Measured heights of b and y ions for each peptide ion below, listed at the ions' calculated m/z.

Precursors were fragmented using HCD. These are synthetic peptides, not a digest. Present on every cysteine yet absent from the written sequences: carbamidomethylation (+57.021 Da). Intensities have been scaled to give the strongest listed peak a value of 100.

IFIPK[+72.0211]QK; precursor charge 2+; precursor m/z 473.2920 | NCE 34
572.3402  100 (y4) / 261.1598  47 (b2) / 685.4243  29 (y5) / 475.2875  12 (y3) / 147.1128  12 (y1) / 275.1714  11 (y2) / 832.4927  9 (y6) / 286.6738  6 (y4 2+) / 374.2438  6 (b3) / 343.2158  1 (y5 2+)

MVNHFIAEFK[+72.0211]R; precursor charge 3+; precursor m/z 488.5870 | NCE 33
722.3832  100 (y5) / 522.3035  58 (y3) / 651.3461  54 (y4) / 835.4672  47 (y6) / 982.5356  42 (y7) / 629.2864  31 (b5) / 175.1190  28 (y1) / 482.2180  23 (b4) / 375.2350  19 (y2) / 560.3009  11 (y8 2+)
742.3705  9 (b6) / 231.1162  7 (b2) / 617.3224  5 (y9 2+) / 315.1469  5 (b5 2+) / 261.6554  4 (y3 2+) / 813.4076  4 (b7) / 1119.5946  3 (y8) / 666.8566  3 (y10 2+) / 241.6126  3 (b4 2+) / 345.1591  2 (b3)
942.4502  2 (b8)

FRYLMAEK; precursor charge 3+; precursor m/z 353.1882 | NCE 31
478.2330  100 (y4) / 347.1925  100 (y3) / 580.3242  94 (b4) / 147.1128  91 (y1) / 304.1768  83 (b2) / 467.2401  77 (b3) / 276.1554  31 (y2) / 591.3171  21 (y5) / 455.7444  12 (y7 2+) / 711.3647  5 (b5)
234.1237  3 (b3 2+) / 290.6657  3 (b4 2+) / 239.6201  3 (y4 2+) / 782.4018  2 (b6)

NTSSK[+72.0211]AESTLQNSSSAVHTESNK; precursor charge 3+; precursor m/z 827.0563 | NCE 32
216.0979  100 (b2) / 845.4056  45 (y16 2+) / 147.1128  41 (y1) / 715.3369  40 (y6) / 348.1878  35 (y3) / 1059.5065  31 (y10) / 694.8237  30 (y13 2+) / 1045.5034  27 (y19 2+) / 814.4053  24 (y7) / 295.6426  24 (b5 2+)
1260.5815  22 (y12) / 751.3657  21 (y14 2+) / 439.1985  17 (b8 2+) / 578.2780  17 (y5) / 945.4454  16 (y18 2+) / 610.2937  15 (b11 2+) / 909.9269  13 (y17 2+) / 1089.0194  13 (y20 2+) / 1091.5215  11 (b10) / 1388.6400  11 (y13)
477.2303  9 (y4) / 1132.5355  8 (y21 2+) / 833.3818  7 (b16 2+) / 877.3898  6 (b8) / 710.8312  5 (b13 2+) / 972.4745  5 (y9)

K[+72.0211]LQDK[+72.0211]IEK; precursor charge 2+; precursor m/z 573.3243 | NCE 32
832.4411  100 (y6) / 147.1128  37 (y1) / 314.2074  35 (b2) / 945.5251  35 (y7) / 704.3825  15 (y5) / 557.2930  15 (b4) / 389.2395  13 (y3) / 589.3555  13 (y4) / 870.4931  9 (b6) / 442.2660  8 (b3)
757.4091  8 (b5) / 473.2662  8 (y7 2+) / 416.7242  4 (y6 2+) / 999.5357  1 (b7)

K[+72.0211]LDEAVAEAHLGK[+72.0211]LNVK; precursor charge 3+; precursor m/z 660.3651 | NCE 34
730.4457  100 (y6) / 833.4440  81 (y15 2+) / 1251.7056  73 (y11) / 843.5298  62 (y7) / 980.5887  55 (y8) / 147.1128  49 (y1) / 314.2074  44 (b2) / 1051.6259  42 (y9) / 429.2344  40 (b3) / 626.3564  39 (y11 2+)
1180.6685  36 (y10) / 711.4092  35 (y13 2+) / 490.7980  26 (y8 2+) / 889.9860  25 (y16 2+) / 360.2242  23 (y3) / 675.8906  21 (y12 2+) / 246.1812  20 (y2) / 473.3082  14 (y4) / 1306.6637  13 (b12) / 629.3141  13 (b5)
526.3166  12 (y9 2+) / 775.9305  12 (y14 2+) / 1350.7739  11 (y12) / 590.8379  11 (y10 2+) / 673.4243  10 (y5) / 558.2770  8 (b4) / 728.3825  8 (b6) / 568.7828  7 (b10 2+)

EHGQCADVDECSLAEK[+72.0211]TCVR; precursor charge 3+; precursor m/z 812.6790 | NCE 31
175.1190  100 (y1) / 274.1874  48 (y2) / 452.1888  39 (b4) / 267.1088  26 (b2) / 651.2297  9 (b11 2+) / 877.3902  6 (y14 2+) / 1056.9534  5 (y17 2+) / 683.2566  4 (b6) / 786.8063  4 (b14 2+) / 712.8290  2 (y11 2+)
434.2180  1 (y3)

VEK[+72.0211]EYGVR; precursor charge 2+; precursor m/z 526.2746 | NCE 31
494.2722  100 (y4) / 175.1190  95 (y1) / 623.3148  95 (y5) / 823.4308  88 (y6) / 331.2088  74 (y3) / 229.1183  72 (b2) / 429.2344  31 (b3) / 412.2191  20 (y6 2+) / 952.4734  14 (y7) / 274.1874  11 (y2)
558.2770  6 (b4) / 476.7404  4 (y7 2+) / 877.4302  1 (b7) / 721.3403  1 (b5)

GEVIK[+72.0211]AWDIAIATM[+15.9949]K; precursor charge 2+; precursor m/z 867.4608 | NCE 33
286.1397  100 (b3) / 187.0713  56 (b2) / 1135.5817  55 (y10) / 466.2330  51 (y4) / 1064.5444  47 (y9) / 395.1959  35 (y3) / 650.3542  34 (y6) / 579.3171  25 (y5) / 1335.6978  25 (y11) / 878.4652  23 (y8)
399.2238  19 (b4) / 147.1128  17 (y1) / 294.1482  16 (y2) / 763.4382  15 (y7) / 670.3665  13 (b12 2+) / 599.3399  9 (b5) / 1448.7817  6 (y12) / 856.4564  4 (b7) / 971.4833  3 (b8)

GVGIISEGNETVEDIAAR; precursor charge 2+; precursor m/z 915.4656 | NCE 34
1390.6445  100 (y13) / 1174.5698  61 (y11) / 214.1186  42 (b3) / 1503.7285  41 (y14) / 430.2773  39 (y4) / 327.2027  36 (b4) / 874.4629  29 (y8) / 1303.6124  28 (y12) / 674.3468  18 (y6) / 175.1190  17 (y1)
545.3042  16 (y5) / 773.4152  15 (y7) / 1003.5055  14 (y9) / 1117.5483  13 (y10) / 317.1932  13 (y3) / 157.0972  11 (b2) / 246.1561  7 (y2) / 1057.5160  6 (b11) / 440.2867  3 (b5) / 1673.8341  1 (y16)
527.3188  1 (b6)

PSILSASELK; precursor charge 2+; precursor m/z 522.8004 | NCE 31
185.0921  100 (b2) / 147.1128  95 (y1) / 747.4247  94 (y7) / 947.5408  77 (y9) / 634.3406  72 (y6) / 260.1969  56 (y2) / 298.1761  46 (b3) / 860.5088  28 (y8) / 476.2715  28 (y4) / 547.3086  14 (y5)
785.4039  9 (b8) / 389.2395  8 (y3) / 656.3614  4 (b7)

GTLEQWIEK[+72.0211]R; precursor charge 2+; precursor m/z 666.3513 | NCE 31
175.1190  100 (y1) / 803.4410  67 (y5) / 617.3617  45 (y4) / 504.2776  43 (y3) / 931.4996  38 (y6) / 375.2350  34 (y2) / 401.2031  30 (b4) / 272.1605  23 (b3) / 1060.5422  14 (y7) / 587.3168  11 (y8 2+)
529.2617  3 (b5) / 828.4250  3 (b7) / 402.2242  2 (y5 2+) / 579.2955  2 (b9 2+) / 1173.6262  1 (y8) / 715.3409  1 (b6)

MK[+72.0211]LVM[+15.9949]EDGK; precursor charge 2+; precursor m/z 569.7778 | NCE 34
204.1343  100 (y2) / 807.3917  87 (y7) / 319.1612  66 (y3) / 332.1638  65 (b2) / 448.2038  50 (y4) / 694.3076  47 (y6) / 445.2479  39 (b3) / 595.2392  37 (y5) / 147.1128  32 (y1) / 1007.5078  18 (y8)
504.2575  9 (y8 2+) / 544.3163  9 (b4)